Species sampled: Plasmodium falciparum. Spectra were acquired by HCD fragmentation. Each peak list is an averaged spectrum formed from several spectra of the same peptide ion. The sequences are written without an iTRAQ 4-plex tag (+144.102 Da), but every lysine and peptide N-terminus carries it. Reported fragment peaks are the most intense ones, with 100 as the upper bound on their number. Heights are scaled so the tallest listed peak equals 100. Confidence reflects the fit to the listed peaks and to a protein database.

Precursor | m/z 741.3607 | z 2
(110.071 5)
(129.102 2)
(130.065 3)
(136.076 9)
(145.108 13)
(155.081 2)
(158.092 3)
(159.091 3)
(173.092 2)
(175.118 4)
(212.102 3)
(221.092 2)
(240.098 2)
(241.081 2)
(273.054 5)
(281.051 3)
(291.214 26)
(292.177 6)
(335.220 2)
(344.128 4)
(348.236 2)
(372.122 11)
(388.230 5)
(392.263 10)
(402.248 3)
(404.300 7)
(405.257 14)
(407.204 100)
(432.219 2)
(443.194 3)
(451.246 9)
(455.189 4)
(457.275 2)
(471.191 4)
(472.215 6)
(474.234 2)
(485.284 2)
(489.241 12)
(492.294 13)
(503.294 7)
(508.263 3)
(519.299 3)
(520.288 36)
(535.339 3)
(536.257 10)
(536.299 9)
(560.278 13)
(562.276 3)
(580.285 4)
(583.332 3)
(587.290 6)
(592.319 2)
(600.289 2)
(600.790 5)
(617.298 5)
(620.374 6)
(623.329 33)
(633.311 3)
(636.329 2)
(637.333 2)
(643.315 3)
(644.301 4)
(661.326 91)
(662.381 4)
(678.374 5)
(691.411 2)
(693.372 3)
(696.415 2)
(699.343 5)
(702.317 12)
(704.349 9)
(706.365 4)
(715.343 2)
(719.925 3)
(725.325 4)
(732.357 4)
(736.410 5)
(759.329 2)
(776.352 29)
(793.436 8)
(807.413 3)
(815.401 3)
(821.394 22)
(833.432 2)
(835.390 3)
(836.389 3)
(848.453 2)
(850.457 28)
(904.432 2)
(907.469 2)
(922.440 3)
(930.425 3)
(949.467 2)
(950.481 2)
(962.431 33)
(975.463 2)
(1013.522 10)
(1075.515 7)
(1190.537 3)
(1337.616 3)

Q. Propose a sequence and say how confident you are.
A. FDIWDTAGQER
Match confidence: very high

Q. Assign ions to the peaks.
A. whole tag 145.108; internal TA-H2O 155.081; y1-NH3 158.092; imm(W) 159.091; internal TA 173.092; y1 175.118; b1 292.177; b2 407.204; y3 432.219; y4-NH3 472.215; y4 489.241; a3 492.294; b3 520.288; y5 560.278; y6-H2O 643.315; y6-NH3 644.301; y6 661.326; a4 678.374; b4 706.365; parent-H2O++ 732.357; y7-NH3 759.329; y7 776.352; b5 821.394; b6-H2O 904.432; b6 922.440; y8 962.431; b7-H2O 975.463; y9 1075.515; y10 1190.537